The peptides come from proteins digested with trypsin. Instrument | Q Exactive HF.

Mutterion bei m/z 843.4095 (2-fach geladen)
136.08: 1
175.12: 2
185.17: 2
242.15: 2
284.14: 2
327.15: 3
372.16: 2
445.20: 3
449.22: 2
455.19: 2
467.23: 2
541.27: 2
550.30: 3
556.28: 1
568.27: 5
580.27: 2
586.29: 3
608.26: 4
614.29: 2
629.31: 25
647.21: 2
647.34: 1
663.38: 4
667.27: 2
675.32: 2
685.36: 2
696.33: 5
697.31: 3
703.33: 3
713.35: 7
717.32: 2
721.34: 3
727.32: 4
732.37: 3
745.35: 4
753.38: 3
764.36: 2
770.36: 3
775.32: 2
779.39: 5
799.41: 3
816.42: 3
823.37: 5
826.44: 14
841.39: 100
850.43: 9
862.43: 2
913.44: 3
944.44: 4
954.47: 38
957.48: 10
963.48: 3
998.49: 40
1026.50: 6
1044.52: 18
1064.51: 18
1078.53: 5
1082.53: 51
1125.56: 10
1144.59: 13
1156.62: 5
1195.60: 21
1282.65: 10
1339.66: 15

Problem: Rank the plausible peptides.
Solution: TGTSGSIQIPDSFYGR
How sure: 0.99

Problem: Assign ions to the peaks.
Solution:
ion	m/z
Imm-Y	136.08
y1	175.12
int IQ	242.15
int SFYG	455.19
b7-H2O	586.29
y5	629.31
y7-H2O	823.37
y7	841.39
y8	954.47
y9-H2O	1064.51
y9	1082.53
y11	1282.65
y12	1339.66

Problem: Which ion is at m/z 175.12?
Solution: The peak at m/z 175.12 comes from y1, that is, the last residue (R), charge 1+.

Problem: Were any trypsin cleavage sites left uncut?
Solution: None present.